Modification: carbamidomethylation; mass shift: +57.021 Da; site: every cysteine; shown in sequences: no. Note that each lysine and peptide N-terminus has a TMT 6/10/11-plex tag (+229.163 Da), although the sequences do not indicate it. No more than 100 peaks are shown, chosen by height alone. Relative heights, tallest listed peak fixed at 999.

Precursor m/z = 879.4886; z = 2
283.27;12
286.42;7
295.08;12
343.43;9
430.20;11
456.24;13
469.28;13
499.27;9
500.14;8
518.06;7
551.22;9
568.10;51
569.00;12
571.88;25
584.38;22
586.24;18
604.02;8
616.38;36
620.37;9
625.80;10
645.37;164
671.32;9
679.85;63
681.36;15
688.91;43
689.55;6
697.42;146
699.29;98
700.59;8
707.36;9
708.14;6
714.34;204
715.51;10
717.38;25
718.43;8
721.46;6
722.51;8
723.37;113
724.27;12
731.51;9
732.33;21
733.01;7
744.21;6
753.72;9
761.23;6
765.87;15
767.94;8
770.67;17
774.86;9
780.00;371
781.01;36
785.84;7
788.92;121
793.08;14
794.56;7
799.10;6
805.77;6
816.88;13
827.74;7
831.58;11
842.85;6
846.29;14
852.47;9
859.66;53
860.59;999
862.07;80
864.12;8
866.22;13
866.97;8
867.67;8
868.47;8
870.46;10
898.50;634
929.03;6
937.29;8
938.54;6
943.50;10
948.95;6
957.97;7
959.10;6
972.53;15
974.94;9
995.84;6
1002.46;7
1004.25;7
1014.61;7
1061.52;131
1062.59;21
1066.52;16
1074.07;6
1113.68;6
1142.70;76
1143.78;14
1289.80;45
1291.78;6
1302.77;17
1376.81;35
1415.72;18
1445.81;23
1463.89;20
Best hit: LLQLYPGQFSSLY 99%
Formula: C82[13C]4H129N16[15N]O22
Monoisotopic mass: 1756.9603 Da
Intensity explained: 50%
Bonds covered: 6 of 12
From protein: Coiled-coil domain-containing protein 47 (PAPYR_8039, A0ABQ8UEV3)
Protein positions: 217-229
Taxon: Paratrimastix pyriformis
Measured neutral mass: 1756.963 Da
Termini: one end was not made by the enzyme
Annotated peaks: 584.38 b3+ | 616.38 y5+ | 697.42 b4+ | 860.59 b5+ | 898.50 y8+ | 1061.52 y9+ | 1062.59 y9+ isotope | 1142.70 b8+ | 1143.78 b8+ isotope | 1289.80 b9+ | 1376.81 b10+ | 1445.81 b11-H2O+

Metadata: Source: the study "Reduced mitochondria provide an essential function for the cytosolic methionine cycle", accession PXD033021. Origin (species): Paratrimastix pyriformis. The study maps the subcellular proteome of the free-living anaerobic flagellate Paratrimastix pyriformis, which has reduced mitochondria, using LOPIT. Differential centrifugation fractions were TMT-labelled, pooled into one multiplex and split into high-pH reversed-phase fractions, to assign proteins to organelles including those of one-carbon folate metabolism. Conditions of this sample: material: cells; tmt channels: differential centrifugation subcellular fractions (LOPIT). For digestion, trypsin was used. The peptide ions were fragmented by CID; the mass spectrometer was Orbitrap Fusion. Fragments were measured at unit resolution, so match them within 0.5 m/z.